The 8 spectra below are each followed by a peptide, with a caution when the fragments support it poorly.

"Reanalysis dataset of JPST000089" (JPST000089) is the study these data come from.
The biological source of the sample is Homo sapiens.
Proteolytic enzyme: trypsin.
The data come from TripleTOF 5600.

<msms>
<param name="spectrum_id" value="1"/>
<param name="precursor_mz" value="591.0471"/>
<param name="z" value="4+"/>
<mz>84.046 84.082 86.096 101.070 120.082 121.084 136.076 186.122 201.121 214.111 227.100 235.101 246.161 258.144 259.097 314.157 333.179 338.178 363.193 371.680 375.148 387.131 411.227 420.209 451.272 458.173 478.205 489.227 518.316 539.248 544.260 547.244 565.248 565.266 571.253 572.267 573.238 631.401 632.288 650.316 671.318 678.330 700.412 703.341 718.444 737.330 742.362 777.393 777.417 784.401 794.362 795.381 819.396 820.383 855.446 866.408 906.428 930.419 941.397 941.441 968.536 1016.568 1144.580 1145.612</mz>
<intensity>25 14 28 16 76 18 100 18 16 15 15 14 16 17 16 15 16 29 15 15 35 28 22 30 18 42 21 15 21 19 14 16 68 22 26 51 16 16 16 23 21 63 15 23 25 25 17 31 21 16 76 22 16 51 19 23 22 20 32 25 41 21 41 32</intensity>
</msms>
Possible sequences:
1. GPLLHISPAEELYFGSTESGEK	fairly high
Measured neutral mass: 2360.159 Da
Explained peaks: 333.179: y3 +GEK, 420.209: y4 +S, 737.330: y7 +STE, 794.362: y8 +G, 518.316: b5, 631.401: b6 +I, 1144.580: b11, 784.401: b14++ +LYF, 258.144: y2-H2O, 632.288: y6-H2O, 700.412: b7-H2O, 84.046: immonium E-H2O, 84.082: immonium K-NH3, 86.096: immonium L/I, 120.082: immonium F, 136.076: immonium Y, 121.084: immonium F iso1

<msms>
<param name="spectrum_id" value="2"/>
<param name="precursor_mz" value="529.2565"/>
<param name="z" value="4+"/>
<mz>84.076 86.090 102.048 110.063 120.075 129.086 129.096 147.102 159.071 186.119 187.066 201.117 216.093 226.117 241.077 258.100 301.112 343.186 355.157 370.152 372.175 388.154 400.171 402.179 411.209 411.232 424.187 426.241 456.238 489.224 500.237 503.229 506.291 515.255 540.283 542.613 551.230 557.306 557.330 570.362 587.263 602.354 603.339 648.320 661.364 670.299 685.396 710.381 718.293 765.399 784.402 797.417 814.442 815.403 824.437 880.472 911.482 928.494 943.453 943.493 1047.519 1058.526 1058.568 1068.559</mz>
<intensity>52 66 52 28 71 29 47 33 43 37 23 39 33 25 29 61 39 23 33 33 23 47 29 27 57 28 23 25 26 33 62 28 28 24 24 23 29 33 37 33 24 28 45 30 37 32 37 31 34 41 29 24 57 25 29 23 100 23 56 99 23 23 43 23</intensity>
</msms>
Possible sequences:
1. TNWSPAGENVFSYHITYK	fairly high
Measured neutral mass: 2112.997 Da
Explained peaks: 411.232: y3 +TYK, 661.364: y5 +HI, 824.437: y6 +Y, 911.482: y7 +S, 456.238: y7++, 1058.526: y8 +F, 542.613: y14+++, 402.179: b3 +TNW, 506.291: y4-H2O

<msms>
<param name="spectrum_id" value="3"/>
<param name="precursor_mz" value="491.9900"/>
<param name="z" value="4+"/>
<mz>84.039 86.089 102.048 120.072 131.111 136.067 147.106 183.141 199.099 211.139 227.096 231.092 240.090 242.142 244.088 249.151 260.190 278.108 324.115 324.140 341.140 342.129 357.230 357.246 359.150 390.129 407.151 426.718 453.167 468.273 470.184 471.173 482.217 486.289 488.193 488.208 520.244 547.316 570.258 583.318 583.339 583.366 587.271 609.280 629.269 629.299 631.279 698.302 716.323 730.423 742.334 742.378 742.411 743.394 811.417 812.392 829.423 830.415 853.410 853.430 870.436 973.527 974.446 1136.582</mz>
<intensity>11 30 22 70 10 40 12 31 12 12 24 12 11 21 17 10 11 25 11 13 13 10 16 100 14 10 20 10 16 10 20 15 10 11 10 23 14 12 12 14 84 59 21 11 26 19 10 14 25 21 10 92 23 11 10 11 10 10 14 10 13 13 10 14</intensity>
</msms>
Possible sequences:
1. QETEVELYNEFPEPIK	high
Measured neutral mass: 1963.931 Da
Explained peaks: 357.246: y3 +PIK, 486.289: y4 +E, 583.339: y5 +P, 730.423: y6 +F, 1136.582: y9 +YNE, 359.150: b3 +QET, 488.193: b4 +E, 587.271: b5 +V, 716.323: b6 +E, 468.273: y4-H2O, 341.140: b3-H2O, 342.129: b3-NH3, 470.184: b4-H2O, 471.173: b4-NH3, 698.302: b6-H2O, 974.446: b8-H2O, 407.151: int YNE, 488.208: int NEFP

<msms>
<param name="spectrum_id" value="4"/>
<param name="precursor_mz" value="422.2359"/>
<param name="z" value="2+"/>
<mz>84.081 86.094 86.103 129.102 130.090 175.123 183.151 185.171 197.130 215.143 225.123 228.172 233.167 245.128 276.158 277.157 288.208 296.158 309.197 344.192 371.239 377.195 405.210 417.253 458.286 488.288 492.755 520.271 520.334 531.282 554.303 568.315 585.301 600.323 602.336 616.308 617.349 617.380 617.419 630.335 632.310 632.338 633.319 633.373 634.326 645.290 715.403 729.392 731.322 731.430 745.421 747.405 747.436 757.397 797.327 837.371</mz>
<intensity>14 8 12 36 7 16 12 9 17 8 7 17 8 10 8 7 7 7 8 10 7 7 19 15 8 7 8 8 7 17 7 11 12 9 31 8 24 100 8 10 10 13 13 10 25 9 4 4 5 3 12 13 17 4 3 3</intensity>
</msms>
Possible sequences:
1. KVNPETR	medium
Measured neutral mass: 842.457 Da
Explained peaks: 405.210: y3 +ETR, 616.308: y5 +NP, 228.172: b2 +KV, 568.315: b5 +NPE, 84.081: immonium K-NH3

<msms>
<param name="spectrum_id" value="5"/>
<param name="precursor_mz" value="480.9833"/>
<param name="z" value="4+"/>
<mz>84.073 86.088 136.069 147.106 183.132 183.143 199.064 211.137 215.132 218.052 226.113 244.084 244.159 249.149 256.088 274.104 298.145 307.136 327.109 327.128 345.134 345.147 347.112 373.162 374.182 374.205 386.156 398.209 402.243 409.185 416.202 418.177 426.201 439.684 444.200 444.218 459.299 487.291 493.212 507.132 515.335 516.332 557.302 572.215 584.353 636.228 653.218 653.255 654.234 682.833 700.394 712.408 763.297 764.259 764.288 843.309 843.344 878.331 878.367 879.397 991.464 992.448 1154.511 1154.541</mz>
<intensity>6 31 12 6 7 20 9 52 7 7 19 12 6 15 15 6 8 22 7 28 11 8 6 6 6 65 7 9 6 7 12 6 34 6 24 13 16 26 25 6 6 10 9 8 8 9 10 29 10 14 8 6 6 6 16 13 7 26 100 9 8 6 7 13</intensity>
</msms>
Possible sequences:
1. AGDTVIPLYIPQC(cam)GEC(cam)K	fairly high
Measured neutral mass: 1919.904 Da
Explained peaks: 493.212: y4, 653.255: y5 +C(cam), 327.128: y5++, 878.367: y7 +PQ, 439.684: y7++, 991.464: y8 +I, 1154.511: y9 +Y, 682.833: y11++ +PL, 345.147: b4, 444.218: b5 +V, 557.302: b6 +I, 418.177: y3-H2O, 636.228: y5-NH3, 763.297: y6-H2O, 764.288: y6-NH3, 426.201: b5-H2O, 386.156: int PQC(cam), 584.353: int PLYIP, 712.408: int PLYIPQ

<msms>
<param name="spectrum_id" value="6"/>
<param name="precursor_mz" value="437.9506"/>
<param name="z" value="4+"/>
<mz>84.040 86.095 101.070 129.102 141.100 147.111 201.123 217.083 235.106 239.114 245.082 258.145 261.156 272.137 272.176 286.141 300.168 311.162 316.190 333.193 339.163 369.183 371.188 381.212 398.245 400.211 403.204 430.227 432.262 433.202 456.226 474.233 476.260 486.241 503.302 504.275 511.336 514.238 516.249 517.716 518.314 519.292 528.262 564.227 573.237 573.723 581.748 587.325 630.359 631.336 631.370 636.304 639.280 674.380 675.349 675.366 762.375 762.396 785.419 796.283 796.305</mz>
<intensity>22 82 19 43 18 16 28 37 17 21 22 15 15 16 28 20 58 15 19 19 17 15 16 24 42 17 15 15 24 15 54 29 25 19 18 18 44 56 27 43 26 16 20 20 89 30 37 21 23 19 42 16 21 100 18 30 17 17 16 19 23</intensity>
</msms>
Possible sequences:
1. LWSSLQTHC(cam)C(cam)SQNK	high
Measured neutral mass: 1747.773 Da
Explained peaks: 147.111: y1 +K, 261.156: y2 +N, 796.305: y6, 517.716: y8++ +TH, 581.748: y9++ +Q, 300.168: b2 +LW, 474.233: b4 +SS, 587.325: b5 +L, 129.102: y1-H2O, 573.237: y9-NH3++, 456.226: b4-H2O, 272.176: a2, 430.227: int SLQT, 86.095: immonium L/I, 101.070: immonium Q

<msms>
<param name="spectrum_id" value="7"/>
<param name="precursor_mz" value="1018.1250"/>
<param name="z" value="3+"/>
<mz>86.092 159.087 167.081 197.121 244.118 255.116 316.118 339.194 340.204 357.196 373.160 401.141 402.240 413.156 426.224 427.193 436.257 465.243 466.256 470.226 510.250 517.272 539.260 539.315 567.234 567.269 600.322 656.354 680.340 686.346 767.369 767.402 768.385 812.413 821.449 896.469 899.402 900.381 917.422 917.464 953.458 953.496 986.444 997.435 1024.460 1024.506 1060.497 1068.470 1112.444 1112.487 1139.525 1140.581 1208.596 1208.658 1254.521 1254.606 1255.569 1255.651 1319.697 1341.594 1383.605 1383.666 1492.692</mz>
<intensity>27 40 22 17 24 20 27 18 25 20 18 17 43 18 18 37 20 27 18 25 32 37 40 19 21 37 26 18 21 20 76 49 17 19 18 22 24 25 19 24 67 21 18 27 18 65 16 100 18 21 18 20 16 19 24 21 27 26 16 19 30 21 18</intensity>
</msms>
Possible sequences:
1. AASPSELTC(cam)PPGWEWEDDAWSYDINR	fairly high
Measured neutral mass: 3051.353 Da
Explained peaks: 402.240: y3 +INR, 517.272: y4 +D, 680.340: y5 +Y, 767.369: y6 +S, 953.458: y7 +W, 1024.506: y8 +A, 1139.525: y9 +D, 1254.521: y10 +D, 1383.605: y11 +E, 1068.470: y17++, 1255.569: y20++ +LTC(cam), 917.422: b9, 899.402: b9-H2O

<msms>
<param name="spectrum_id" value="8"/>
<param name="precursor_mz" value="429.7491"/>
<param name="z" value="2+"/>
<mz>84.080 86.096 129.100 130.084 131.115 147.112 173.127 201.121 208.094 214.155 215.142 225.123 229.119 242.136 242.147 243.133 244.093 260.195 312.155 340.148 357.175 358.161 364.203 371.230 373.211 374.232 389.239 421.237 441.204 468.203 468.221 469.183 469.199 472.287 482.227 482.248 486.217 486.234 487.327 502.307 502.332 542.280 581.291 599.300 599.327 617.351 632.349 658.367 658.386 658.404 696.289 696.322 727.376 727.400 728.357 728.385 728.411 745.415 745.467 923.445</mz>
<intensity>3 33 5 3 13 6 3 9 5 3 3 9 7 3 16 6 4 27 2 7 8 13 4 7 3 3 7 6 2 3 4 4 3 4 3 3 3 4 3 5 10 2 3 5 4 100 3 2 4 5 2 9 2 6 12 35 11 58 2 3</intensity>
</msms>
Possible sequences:
1. LQDLELK	high
Measured neutral mass: 857.484 Da
Explained peaks: 147.112: y1 +K, 260.195: y2 +L, 389.239: y3 +E, 502.332: y4 +L, 617.351: y5 +D, 745.415: y6 +Q, 373.211: y6++, 242.147: b2 +LQ, 357.175: b3 +D, 599.300: b5 +LE, 129.100: y1-H2O, 130.084: y1-NH3, 371.230: y3-H2O, 727.400: y6-H2O, 728.385: y6-NH3, 364.203: y6-H2O++, 225.123: b2-NH3, 340.148: b3-NH3, 581.291: b5-H2O, 214.155: a2, 421.237: precursor-NH3++, 201.121: int DL-CO, 229.119: int DL, 243.133: int LE, 244.093: int QD, 358.161: int DLE, 486.217: int QDLE, 84.080: immonium K-NH3, 86.096: immonium L/I